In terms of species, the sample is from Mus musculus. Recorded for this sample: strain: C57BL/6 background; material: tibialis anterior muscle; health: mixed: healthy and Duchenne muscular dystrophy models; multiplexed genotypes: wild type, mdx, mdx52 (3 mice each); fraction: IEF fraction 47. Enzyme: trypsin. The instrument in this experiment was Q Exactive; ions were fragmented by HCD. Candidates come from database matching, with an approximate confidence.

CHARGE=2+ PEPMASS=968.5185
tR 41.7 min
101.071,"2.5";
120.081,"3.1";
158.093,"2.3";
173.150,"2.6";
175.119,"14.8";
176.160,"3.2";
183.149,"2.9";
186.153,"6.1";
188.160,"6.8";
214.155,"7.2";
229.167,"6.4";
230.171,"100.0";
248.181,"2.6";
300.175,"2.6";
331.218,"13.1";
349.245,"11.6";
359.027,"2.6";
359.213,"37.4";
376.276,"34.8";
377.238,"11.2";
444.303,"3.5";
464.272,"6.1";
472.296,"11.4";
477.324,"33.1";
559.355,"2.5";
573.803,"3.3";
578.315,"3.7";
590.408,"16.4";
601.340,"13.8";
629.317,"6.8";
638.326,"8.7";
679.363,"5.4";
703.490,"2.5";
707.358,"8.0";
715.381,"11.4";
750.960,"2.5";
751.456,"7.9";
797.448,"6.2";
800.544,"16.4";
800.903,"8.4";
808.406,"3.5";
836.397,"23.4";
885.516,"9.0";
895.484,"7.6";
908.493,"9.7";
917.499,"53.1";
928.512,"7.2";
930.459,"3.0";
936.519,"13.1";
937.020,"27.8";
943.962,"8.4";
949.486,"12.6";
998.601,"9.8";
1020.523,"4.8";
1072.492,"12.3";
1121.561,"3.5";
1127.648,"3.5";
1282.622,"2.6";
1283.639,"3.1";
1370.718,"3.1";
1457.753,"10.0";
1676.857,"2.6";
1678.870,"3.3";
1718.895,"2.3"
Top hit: (+229.16)-ELENM(+15.99)C(+57.02)NPIITK(+229.16)
Confidence: 0.99
Elemental formula: C77[13C]8H144N18[15N]2O26S2; Share of listed intensity explained: 51%; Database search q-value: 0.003; Measured neutral mass: 1935.022 Da; Stretches of unproven order: M5-N7
Peak identities:
101.071,"2.5" <?>;
120.081,"3.1" <?>;
158.093,"2.3" <?>;
173.150,"2.6" <?>;
175.119,"14.8" <?>;
176.160,"3.2" <?>;
183.149,"2.9" <?>;
186.153,"6.1" <?>;
188.160,"6.8" <?>;
214.155,"7.2" <?>;
229.167,"6.4" <?>;
230.171,"100.0" <intact tag>;
248.181,"2.6" <?>;
300.175,"2.6" <?>;
331.218,"13.1" <a1>;
349.245,"11.6" <?>;
359.027,"2.6" <?>;
359.213,"37.4" <b1>;
376.276,"34.8" <y1>;
377.238,"11.2" <?>;
444.303,"3.5" <a2>;
464.272,"6.1" <?>;
472.296,"11.4" <b2>;
477.324,"33.1" <y2>;
559.355,"2.5" <?>;
573.803,"3.3" <?>;
578.315,"3.7" <?>;
590.408,"16.4" <y3>;
601.340,"13.8" <b3>;
629.317,"6.8" <?>;
638.326,"8.7" <?>;
679.363,"5.4" <?>;
703.490,"2.5" <y4>;
707.358,"8.0" <?>;
715.381,"11.4" <b4>;
750.960,"2.5" <?>;
751.456,"7.9" <?>;
797.448,"6.2" <?>;
800.544,"16.4" <y5>;
800.903,"8.4" <?>;
808.406,"3.5" <?>;
836.397,"23.4" <?>;
885.516,"9.0" <?>;
895.484,"7.6" <?>;
908.493,"9.7" <?>;
917.499,"53.1" <?>;
928.512,"7.2" <?>;
930.459,"3.0" <?>;
936.519,"13.1" <precursor-CH4SO(2+)>;
937.020,"27.8" <precursor-CH4SO(2+) isotope>;
943.962,"8.4" <?>;
949.486,"12.6" <?>;
998.601,"9.8" <?>;
1020.523,"4.8" <?>;
1072.492,"12.3" <b7-CH4SO>;
1121.561,"3.5" <?>;
1127.648,"3.5" <?>;
1282.622,"2.6" <b9-CH4SO>;
1283.639,"3.1" <?>;
1370.718,"3.1" <?>;
1457.753,"10.0" <?>;
1676.857,"2.6" <?>;
1678.870,"3.3" <?>;
1718.895,"2.3" <?>